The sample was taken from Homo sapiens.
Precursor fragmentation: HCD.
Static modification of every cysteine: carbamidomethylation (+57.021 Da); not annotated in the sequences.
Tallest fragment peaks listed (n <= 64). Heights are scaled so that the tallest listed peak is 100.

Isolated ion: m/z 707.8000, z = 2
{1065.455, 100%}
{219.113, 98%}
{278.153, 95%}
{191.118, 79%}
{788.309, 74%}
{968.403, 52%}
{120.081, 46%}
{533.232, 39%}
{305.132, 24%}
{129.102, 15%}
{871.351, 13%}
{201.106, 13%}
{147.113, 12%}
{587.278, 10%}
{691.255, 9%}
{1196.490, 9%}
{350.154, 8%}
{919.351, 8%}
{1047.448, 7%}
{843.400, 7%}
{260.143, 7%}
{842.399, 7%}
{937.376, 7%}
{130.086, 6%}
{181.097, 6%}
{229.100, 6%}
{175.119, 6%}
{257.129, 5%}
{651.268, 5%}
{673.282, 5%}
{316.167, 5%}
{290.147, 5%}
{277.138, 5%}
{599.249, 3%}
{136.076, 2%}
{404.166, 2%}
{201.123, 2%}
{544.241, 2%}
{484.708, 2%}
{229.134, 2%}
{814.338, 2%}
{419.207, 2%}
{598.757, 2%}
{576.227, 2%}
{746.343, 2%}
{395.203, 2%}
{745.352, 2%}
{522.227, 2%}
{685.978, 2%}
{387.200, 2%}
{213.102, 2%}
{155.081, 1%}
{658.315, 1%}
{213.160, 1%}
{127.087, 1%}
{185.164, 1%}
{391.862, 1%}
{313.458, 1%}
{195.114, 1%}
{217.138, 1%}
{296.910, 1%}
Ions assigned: immonium F = 120.081; internal PG-CO = 127.087; y1-H2O = 129.102; y1-NH3 = 130.086; immonium Y = 136.076; y1 = 147.113; internal PG = 155.081; a2 = 191.118; internal PP = 195.114; internal MP-CO = 201.106; b2 = 219.113; internal MP = 229.100; y2-H2O = 260.143; y2 = 278.153; b3 = 350.154; y8 2+ = 484.708; y4 = 522.227; y9 2+ = 533.232; internal PPGYE = 544.241; internal PGYEE = 576.227; y10 2+ = 598.757; y5 = 651.268; internal PPGYEE = 673.282; internal PGYEED = 691.255; y7 = 871.351; y8 = 968.403; y9-H2O = 1047.448; y9 = 1065.455; y10 = 1196.490
Leading candidate: AFMPPGYEEDMK
Assignment confidence: 0.90
Molecular formula: C63H91N13O20S2 | Calculated mass: 1413.5945 Da | Mass error: -6.4 ppm | Species: Homo sapiens | Order not shown by the fragments: A1-F2, G6-Y7, E9-D10